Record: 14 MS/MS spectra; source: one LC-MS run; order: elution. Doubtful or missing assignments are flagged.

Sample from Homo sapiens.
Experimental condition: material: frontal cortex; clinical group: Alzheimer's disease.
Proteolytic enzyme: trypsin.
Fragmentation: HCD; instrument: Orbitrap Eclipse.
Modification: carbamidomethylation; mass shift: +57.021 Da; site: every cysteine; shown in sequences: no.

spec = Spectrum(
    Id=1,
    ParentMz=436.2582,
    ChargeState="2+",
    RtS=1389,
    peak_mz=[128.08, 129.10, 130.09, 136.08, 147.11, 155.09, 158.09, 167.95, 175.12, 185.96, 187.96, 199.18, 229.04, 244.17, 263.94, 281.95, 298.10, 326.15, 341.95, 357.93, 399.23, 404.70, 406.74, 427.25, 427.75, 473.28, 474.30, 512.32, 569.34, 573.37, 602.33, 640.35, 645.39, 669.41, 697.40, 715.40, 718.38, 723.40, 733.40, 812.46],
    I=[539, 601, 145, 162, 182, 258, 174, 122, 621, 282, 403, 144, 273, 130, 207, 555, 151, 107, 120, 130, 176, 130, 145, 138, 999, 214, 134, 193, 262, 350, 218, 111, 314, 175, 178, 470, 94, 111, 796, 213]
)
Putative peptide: RLELGQR
Posterior probability: 0.99
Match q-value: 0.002 | Order taken from the database: none
Fragment matches:
y1-NH3 158.09
y1 175.12
b3 399.23
parent-H2O++ 427.25
parent-NH3++ 427.75
y4 473.28
b4 512.32
b5 569.34
y5 602.33
a6 669.41
b6 697.40
y6 715.40

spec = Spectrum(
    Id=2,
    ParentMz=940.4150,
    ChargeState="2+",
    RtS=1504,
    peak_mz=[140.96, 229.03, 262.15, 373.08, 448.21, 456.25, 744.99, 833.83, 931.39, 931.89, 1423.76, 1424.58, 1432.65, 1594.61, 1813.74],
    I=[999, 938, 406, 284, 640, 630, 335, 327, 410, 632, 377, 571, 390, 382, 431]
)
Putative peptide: RIADSSVQTDDEDGESR
Posterior probability: 0.60
Fragment matches:
y2 262.15
y4 448.21
b4 456.25
parent-NH3++ 931.89
y13 1424.58

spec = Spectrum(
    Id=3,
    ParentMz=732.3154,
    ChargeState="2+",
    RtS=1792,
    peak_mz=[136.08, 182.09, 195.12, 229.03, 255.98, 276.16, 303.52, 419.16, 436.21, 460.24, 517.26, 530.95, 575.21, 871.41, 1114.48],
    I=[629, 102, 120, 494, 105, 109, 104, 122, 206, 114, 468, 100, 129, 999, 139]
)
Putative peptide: EGYNEPAADGPSEK
Posterior probability: 0.90
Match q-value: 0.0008 | Order taken from the database: E1-Y3, N4-E5, P6-D9, P11-K14
Fragment matches:
imm Y 136.08
y9++ 436.21
y4 460.24
y5 517.26
b5-H2O 575.21
y9 871.41
y11 1114.48

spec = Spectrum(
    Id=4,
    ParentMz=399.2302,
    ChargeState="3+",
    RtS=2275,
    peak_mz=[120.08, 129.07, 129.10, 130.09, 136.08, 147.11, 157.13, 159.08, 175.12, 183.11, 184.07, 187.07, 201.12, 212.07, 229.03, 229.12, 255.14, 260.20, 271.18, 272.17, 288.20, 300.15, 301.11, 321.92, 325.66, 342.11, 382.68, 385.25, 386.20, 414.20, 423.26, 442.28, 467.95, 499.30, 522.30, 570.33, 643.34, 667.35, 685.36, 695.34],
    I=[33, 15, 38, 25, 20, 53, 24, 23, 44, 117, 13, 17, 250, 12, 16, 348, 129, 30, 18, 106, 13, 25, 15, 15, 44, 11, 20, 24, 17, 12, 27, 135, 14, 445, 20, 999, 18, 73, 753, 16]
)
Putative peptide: LRPVSPEEIR
Posterior probability: 0.90
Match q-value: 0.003 | Order taken from the database: L1-S5, P6-E8
Fragment matches:
y1 175.12
y2-NH3 271.18
y2 288.20
y5 643.34

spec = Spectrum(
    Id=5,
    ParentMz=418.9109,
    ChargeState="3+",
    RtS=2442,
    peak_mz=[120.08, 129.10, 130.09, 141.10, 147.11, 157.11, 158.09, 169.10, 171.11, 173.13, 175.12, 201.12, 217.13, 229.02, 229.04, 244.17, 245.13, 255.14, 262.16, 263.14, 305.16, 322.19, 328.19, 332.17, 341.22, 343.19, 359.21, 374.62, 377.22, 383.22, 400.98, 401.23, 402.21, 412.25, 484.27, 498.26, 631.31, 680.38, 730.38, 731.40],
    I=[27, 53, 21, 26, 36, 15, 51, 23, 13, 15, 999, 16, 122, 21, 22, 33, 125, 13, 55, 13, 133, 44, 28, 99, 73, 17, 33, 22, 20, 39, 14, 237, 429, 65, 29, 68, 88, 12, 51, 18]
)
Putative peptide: KPFSGNVIAPPK
Posterior probability: 0.90
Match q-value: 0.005 | Order taken from the database: K1-N6
Fragment matches:
imm F 120.08
y1-H2O 129.10
y1-NH3 130.09
y1 147.11
y3++ 171.11
y2 244.17
y3 341.22
y4 412.25
b6 631.31
b7 730.38

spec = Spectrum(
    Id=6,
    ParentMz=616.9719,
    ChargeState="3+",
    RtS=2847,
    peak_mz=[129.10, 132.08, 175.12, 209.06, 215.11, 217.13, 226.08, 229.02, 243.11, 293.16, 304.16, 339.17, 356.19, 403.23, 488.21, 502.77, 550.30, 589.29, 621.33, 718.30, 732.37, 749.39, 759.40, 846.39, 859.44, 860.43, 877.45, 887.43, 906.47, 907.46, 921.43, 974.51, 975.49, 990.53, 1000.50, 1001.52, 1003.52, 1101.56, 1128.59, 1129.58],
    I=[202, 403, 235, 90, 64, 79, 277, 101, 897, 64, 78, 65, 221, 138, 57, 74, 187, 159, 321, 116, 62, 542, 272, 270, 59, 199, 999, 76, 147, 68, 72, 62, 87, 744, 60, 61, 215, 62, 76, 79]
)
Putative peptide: SREDETKPFGLAVEDR
Posterior probability: 0.90
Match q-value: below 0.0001 | Order taken from the database: S1-D4, E5-T6, G10-L11, A12-D15
Fragment matches:
y1 175.12
b4 488.21
y5 589.29
b6 718.30
y7 759.40
b7 846.39
y8 906.47
y9 1003.52
Another precursor seems to contribute: NQIQQAFVER (2+), giving b2 243.11, y2 304.16, b3 356.19, y3 403.23, y4 550.30, y5 621.33, y6 749.39, y7 877.45, y8 990.53

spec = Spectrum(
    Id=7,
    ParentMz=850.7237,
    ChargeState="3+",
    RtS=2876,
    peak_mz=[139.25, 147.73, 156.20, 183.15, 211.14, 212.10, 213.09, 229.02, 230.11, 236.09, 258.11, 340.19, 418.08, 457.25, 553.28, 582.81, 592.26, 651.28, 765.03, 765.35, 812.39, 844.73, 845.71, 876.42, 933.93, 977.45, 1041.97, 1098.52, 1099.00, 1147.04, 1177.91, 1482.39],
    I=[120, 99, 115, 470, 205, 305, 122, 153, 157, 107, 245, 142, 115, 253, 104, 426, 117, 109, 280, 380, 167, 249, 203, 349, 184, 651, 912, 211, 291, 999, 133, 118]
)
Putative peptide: QEPIESDEEEAEPPREVEPGQR
Posterior probability: 0.90
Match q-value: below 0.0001 | Order taken from the database: Q1-E2, E8-E12, P13-E18, P19-R22
Fragment matches:
internal-PI-CO 183.15
internal-PI 211.14
a2 230.11
b2 258.11
internal-EPI 340.19
y4 457.25
y10++ 582.81
y20+++ 765.03
parent-H2O+++ 844.73
y15++ 876.42
y16++ 933.93
y17++ 977.45
y18++ 1041.97
y19++ 1098.52
y20++ 1147.04

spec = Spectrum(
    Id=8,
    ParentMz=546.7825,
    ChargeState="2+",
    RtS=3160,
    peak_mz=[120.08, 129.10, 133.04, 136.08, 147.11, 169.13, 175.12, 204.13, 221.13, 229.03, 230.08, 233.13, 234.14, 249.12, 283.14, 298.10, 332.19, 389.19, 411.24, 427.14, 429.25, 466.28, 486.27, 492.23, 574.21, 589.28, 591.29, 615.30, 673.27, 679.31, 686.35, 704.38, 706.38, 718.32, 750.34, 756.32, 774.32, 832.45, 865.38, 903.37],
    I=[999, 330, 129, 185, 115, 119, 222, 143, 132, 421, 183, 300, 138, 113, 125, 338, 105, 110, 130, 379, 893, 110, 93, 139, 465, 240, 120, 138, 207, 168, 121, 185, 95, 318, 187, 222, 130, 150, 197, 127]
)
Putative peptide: M[Oxidation]LQLVEESK
Posterior probability: 0.90
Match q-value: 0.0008 | Order taken from the database: M1-L2
Fragment matches:
y1-H2O 129.10
y1 147.11
a2 233.13
y2 234.14
b3 389.19
y4 492.23
y5 591.29
y6 704.38
y7 832.45
Another precursor seems to contribute: CHEFVTFECPGAGK (3+), giving y2 204.13, b2 298.10, y4 332.19, b3 427.14, y5 429.25, b4 574.21, y6 589.28, b5 673.27, y7 718.32, b6 774.32, y8 865.38

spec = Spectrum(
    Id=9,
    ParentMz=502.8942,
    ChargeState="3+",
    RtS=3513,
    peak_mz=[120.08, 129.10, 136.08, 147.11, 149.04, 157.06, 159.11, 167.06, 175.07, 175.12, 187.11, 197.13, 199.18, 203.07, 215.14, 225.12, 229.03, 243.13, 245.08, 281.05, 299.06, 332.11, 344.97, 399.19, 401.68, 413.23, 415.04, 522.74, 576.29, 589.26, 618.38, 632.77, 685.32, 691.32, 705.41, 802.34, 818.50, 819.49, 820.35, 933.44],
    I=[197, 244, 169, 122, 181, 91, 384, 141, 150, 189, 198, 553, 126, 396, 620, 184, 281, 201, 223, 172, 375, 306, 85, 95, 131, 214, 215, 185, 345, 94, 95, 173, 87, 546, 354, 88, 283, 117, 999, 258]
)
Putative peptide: ELSDEIEDYTHR
Posterior probability: 0.99
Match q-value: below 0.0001 | Order taken from the database: E1-L2, D4-E5, T10-H11
Fragment matches:
imm Y 136.08
internal-SD-CO 175.07
y1 175.12
internal-SD 203.07
a2 215.14
b2-H2O 225.12
b2 243.13
internal-DE 245.08
internal-SDE 332.11
y6-H2O++ 401.68
y3 413.23
y8-H2O++ 522.74
y4 576.29
y9++ 589.26
y10++ 632.77
y5 691.32
y6-H2O 802.34
y6 820.35
y7 933.44

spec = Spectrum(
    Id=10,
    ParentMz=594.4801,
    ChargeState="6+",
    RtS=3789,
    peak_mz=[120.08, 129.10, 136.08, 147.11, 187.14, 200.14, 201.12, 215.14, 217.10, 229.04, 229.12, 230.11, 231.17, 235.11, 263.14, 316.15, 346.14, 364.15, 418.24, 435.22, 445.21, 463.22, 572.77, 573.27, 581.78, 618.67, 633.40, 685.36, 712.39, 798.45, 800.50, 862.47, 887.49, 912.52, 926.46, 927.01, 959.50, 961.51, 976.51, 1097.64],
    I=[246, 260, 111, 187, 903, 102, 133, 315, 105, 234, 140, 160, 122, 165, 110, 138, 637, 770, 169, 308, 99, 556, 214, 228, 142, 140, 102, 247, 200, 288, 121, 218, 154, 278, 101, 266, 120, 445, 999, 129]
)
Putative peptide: QESFTKEPASGPPAPGKPPHISSHPLLQDLAATR
Posterior probability: 0.60
Fragment matches:
imm F 120.08
a2 230.11
y4 418.24
b11-H2O++ 572.77
b11-NH3++ 573.27
b11++ 581.78
y20+++ 712.39
y8 887.49
y17++ 927.01
y10 1097.64

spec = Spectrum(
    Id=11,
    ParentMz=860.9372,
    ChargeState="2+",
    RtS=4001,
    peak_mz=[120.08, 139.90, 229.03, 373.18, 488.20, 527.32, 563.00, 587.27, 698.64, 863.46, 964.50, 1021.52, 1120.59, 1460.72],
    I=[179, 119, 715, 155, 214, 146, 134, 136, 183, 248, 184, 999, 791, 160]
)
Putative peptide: LDDSGIVGTSSQVSSLR
Posterior probability: 0.90
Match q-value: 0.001 | Order taken from the database: L1-G5, S10-R17
Fragment matches:
b5 488.20
y8 863.46
y9 964.50
y10 1021.52
y11 1120.59

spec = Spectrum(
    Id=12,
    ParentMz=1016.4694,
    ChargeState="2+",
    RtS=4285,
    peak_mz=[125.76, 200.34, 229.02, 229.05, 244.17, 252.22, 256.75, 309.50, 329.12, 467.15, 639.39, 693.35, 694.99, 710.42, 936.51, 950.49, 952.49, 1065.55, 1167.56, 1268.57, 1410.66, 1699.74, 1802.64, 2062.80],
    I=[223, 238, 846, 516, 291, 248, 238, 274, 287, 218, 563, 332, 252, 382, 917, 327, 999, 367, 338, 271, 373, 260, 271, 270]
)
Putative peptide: SFNCLEDTEPEAPLGQPK
Posterior probability: 0.90
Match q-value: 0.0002 | Order taken from the database: S1-L5, E6-T8, P10-E11, P13-Q16, P17-K18
Fragment matches:
y2 244.17
y6 639.39
y7 710.42
y9 936.51
y10 1065.55
y13 1410.66

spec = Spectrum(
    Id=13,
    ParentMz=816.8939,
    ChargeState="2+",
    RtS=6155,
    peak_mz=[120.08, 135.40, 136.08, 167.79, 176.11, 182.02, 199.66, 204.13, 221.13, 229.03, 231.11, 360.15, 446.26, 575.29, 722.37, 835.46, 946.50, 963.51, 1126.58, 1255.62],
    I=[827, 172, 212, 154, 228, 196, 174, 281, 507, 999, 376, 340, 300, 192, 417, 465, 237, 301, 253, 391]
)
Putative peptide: FTEEYQLFEELGK
Posterior probability: 0.99
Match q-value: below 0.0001 | Order taken from the database: F1-E3, F8-E9, E10-L11, G12-K13
Fragment matches:
imm F 120.08
imm Y 136.08
y2 204.13
a2 221.13
b2-H2O 231.11
y4 446.26
y6 722.37
y7 835.46
y8-NH3 946.50
y8 963.51
y9 1126.58
y10 1255.62

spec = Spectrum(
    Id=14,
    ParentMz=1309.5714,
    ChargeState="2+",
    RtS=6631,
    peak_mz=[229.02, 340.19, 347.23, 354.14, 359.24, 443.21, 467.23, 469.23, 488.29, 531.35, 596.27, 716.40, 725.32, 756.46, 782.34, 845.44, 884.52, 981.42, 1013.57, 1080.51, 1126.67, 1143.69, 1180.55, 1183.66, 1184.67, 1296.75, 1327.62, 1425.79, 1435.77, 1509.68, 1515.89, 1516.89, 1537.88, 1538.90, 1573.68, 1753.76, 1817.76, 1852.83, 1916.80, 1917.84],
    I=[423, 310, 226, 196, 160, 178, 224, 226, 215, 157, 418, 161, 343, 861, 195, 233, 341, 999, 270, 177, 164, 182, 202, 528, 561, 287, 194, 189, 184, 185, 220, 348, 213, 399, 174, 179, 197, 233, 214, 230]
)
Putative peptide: DVLDCVVDEMDFSTM[Oxidation]ELDEALR
Posterior probability: 0.90
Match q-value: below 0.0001 | Order taken from the database: D1-D4, C5-V6, D8-E9, M10-D11, S13-M15, L17-D18, A20-R22
Fragment matches:
y3 359.24
b4 443.21
y4 488.29
y6 716.40
y7 845.44
y10 1180.55
y11 1327.62
y13-CH4SO 1509.68
y13 1573.68
y15-CH4SO 1753.76
y15 1817.76
y16-CH4SO 1852.83
y16 1916.80